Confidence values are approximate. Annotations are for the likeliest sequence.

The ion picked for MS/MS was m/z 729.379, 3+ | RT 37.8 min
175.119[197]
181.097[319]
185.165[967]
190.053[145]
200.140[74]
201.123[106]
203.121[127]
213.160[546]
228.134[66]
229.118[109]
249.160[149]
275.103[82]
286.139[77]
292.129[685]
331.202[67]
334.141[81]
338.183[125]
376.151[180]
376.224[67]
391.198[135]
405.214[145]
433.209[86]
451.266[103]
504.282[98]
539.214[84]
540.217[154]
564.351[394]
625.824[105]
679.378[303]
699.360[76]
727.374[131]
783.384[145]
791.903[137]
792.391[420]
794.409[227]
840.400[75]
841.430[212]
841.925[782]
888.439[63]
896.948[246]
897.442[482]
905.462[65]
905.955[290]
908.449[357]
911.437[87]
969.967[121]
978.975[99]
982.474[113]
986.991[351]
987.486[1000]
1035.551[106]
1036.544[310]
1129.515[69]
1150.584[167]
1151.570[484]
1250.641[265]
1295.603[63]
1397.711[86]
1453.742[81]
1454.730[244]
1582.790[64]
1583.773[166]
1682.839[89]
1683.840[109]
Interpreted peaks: y1 +R (175.119) | y2 +Y (338.183) | y3 +L (451.266) | y4 +L (564.351) | y5 +D (679.378) | y6 +N[Deamidated] (794.409) | y7 +N (908.449) | y8 +K (1036.544) | y9 +D (1151.570) | y10 +V (1250.641) | y10^2+ (625.824) | y11 +F (1397.711) | y11^2+ (699.360) | y12 +G (1454.730) | y13 +E (1583.773) | y13^2+ (792.391) | y14 +V (1682.839) | y14^2+ (841.925) | y15^2+ +Q (905.955) | y16^2+ +Y (987.486) | b2 +VL (213.160) | b3 +Y (376.224) | b4 +Q (504.282) | b9 (1035.551) | b10 +D (1150.584) | y13-H2O^2+ (783.384) | y15-H2O^2+ (896.948) | y15-NH3^2+ (897.442) | y16-NH3^2+ (978.975) | a2 (185.165) | internal QV-CO (200.140) | internal VE-CO (201.123) | internal QV (228.134) | internal VE (229.118) | internal VEG (286.139) | internal YQ (292.129) | internal EGF (334.141) | internal YQV (391.198) | internal LYQ (405.214) | internal VEGF (433.209) | y14 isotope (1683.840)
Rank 1: VLYQVEGFVDKNN[Deamidated]DLLYR
Confidence in the match: high, 95%
Explained intensity: 78%; Bonds covered: 16 of 17; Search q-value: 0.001; Protein: Unconventional myosin-Ib (MYO1B, O43795); Protein positions: 519-536; Protein's organism: Homo sapiens; Measured neutral mass: 2185.115 Da; Stretches of unproven order: V1-L2

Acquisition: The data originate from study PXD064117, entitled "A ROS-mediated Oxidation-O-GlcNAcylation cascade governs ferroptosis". Sampled organism(s): Homo sapiens. Experimental condition: material: gel band of OGT protein; extract: SDS-PAGE in-gel trypsin digest. Proteins were digested with trypsin. Mass spectrometer: Orbitrap Fusion Lumos. Fragmentation method: HCD.